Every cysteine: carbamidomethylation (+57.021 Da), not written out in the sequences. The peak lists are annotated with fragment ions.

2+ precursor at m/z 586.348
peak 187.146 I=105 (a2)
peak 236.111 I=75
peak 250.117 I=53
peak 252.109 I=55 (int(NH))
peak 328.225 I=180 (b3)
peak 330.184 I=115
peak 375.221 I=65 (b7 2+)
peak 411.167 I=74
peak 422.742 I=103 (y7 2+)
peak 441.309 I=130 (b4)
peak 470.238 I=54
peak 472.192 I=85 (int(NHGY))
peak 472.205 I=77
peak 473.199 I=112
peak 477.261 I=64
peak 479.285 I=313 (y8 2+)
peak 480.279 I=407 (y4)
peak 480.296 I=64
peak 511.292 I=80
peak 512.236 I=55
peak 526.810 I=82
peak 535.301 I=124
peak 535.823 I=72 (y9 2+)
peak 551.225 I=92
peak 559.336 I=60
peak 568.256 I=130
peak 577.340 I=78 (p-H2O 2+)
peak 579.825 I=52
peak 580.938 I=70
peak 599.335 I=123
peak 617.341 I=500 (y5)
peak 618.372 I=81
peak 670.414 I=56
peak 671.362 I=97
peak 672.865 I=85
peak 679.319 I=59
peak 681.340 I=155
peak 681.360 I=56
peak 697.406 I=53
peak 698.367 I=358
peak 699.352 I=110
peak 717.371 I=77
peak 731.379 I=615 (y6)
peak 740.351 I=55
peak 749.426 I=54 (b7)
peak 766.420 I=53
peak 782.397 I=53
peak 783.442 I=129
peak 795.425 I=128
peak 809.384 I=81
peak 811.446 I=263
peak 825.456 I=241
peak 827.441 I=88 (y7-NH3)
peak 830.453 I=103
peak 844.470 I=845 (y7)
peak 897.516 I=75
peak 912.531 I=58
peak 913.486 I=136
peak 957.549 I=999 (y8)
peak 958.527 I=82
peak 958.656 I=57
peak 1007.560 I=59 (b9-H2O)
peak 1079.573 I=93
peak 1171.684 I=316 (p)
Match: TILLNHGYIK (high)
Mods: none
Chemical formula: C55H90N14O14
Theoretical neutral mass: 1170.6761 Da
Share of listed intensity explained: 54%
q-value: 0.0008
Protein: RWD domain-containing protein (EDS130_LOCUS8903, A0A813YFG1)
Precursor neutral mass: 1170.681 Da
Order not fixed by the main ion series: Y8-K10

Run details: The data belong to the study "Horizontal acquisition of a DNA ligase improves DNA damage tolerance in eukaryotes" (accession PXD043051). Source species: Adineta vaga. Sample conditions: material: whole animal soluble protein extract. Digested with trypsin. The instrument in this experiment was timsTOF Pro.